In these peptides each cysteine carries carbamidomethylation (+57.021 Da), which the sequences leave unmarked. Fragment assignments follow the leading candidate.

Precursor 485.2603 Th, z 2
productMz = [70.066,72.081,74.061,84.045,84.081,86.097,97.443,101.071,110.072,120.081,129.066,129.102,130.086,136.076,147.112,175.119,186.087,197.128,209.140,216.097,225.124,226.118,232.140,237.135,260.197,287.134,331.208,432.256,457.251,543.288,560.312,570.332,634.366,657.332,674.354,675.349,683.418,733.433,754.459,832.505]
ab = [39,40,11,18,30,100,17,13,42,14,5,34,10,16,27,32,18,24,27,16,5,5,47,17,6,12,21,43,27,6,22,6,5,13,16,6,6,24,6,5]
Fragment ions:
175.12 → y(1) +R
232.14 → y(2) +G
331.21 → y(3) +V
432.26 → y(4) +T
560.31 → y(5) +Q
674.35 → y(6) +N
225.12 → b(2) +(pyro)-QL
543.29 → y(5)-NH3
657.33 → y(6)-NH3
84.05 → a(1)
197.13 → a(2)
186.09 → int AN
72.08 → immonium V
74.06 → immonium T
86.10 → immonium L/I
101.07 → immonium Q
Possible sequences:
#1 (pyro)-QLANQTVGR (0.99)
Modifications: cyclisation to pyroglutamate on the N-terminus
Elemental formula: C40H68N14O14
Calculated monoisotopic mass: 968.5039 Da
Mass error: +2.2 ppm
Bonds covered: 7 of 8
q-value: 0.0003
Measured neutral mass: 968.506 Da

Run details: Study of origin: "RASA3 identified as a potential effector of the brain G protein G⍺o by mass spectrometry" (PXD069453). In terms of species, the sample is from Mus musculus. Experimental condition: material: whole brain lysate immunoprecipitate; treatment: control IgG IP; extract: gel plug in-gel tryptic digest. The digesting enzyme was trypsin. Fragment spectra were generated by HCD and measured on Q Exactive Plus.